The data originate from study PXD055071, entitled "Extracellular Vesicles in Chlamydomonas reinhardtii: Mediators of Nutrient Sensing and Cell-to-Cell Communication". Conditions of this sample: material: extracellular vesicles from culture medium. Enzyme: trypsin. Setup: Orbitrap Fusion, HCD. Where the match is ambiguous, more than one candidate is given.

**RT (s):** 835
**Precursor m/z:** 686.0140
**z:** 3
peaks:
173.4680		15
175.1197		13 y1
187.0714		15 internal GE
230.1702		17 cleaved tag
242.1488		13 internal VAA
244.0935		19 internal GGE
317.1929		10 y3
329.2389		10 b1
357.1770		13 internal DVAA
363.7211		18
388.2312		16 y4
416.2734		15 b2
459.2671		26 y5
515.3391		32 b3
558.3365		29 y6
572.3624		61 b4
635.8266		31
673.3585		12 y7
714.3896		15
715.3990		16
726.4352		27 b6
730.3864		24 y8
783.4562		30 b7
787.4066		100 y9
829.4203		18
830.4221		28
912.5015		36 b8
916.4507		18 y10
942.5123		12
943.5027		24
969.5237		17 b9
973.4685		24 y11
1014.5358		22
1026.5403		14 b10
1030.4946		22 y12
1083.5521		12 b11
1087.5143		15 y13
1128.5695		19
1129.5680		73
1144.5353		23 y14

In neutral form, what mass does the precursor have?
2055.020 Da = 3 × (m/z − 1.00728).

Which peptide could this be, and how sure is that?
(tmt)-VSVGPGGEGGGGEGGDVAAAAR - 0.99